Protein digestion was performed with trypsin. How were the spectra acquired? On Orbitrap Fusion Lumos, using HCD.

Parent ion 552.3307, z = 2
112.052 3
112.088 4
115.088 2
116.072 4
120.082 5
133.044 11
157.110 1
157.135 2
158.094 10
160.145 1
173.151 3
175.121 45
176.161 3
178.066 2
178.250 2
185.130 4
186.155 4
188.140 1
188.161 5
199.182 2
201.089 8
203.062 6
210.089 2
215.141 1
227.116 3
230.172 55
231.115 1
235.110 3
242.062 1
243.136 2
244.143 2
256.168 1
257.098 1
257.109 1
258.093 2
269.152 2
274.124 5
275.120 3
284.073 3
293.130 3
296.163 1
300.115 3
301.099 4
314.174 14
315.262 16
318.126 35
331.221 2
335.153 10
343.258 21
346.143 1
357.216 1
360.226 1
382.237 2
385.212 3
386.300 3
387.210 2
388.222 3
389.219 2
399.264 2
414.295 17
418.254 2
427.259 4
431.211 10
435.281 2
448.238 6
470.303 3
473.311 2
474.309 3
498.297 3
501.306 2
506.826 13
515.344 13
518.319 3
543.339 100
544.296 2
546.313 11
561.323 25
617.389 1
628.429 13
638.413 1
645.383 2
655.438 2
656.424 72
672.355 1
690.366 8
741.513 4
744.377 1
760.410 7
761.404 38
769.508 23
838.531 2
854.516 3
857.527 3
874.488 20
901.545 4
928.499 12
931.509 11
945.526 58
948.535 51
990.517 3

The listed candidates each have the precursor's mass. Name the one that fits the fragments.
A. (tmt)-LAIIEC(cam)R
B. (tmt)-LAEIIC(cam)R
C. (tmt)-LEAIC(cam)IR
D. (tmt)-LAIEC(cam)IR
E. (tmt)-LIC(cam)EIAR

The answer is B. Count the b and y ions that match: 7 for A, 11 for B, 7 for C, 7 for D and 3 for E.

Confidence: 99%
Identified fragments: b3 at 543.339 | b4 at 656.424 | cleaved tag at 230.172 | y1 at 175.121 | y6 at 761.404 | y2-NH3 at 318.126 | y4 at 561.323 | b5 at 769.508 | b1 at 343.258 | b2 at 414.295 | a1 at 315.262 | int. AEI at 314.174 | a4 at 628.429 | a3 at 515.344 | immonium C(cam) at 133.044 | y2 at 335.153 | y1-NH3 at 158.094 | y3-NH3 at 431.211 | int. AE at 201.089 | y5 at 690.366 | y3 at 448.238 | int. IC(cam) at 274.124 | immonium R-NH3 at 112.088 | a5 at 741.513 | int. AEII at 427.259 | a2 at 386.300 | y4-NH3 at 544.296 | int. EI at 243.136 | int. IIC(cam) at 387.210 | y6-NH3 at 744.377 | y1-H2O at 157.110 | int. AEI-H2O at 296.163 | y5-H2O at 672.355 | b4-H2O at 638.413 | int. EI-CO at 215.141